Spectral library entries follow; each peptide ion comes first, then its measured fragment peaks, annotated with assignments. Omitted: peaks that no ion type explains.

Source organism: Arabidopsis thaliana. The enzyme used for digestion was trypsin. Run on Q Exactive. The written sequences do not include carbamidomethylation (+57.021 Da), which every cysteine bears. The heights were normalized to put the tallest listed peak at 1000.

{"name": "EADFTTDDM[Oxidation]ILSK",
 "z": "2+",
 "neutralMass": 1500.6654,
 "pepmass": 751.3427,
 "masses": [298.099, 347.233, 460.317, 546.220, 564.242, 607.352, 658.383, 722.382, 773.412, 837.403, 874.457, 938.455, 975.502, 1039.503, 1122.570, 1186.568, 1237.598, 1301.595],
 "heights": [349, 205, 101, 159, 52, 70, 45, 161, 159, 375, 415, 938, 466, 1000, 201, 229, 172, 289],
 "ann": ["b3-H2O", "y3", "y4", "b5-H2O", "b5", "y5", "y6-CH4SO", "y6", "y7-CH4SO", "y7", "y8-CH4SO", "y8", "y9-CH4SO", "y9", "y10-CH4SO", "y10", "y11-CH4SO", "y11"]}
Match probability: 0.99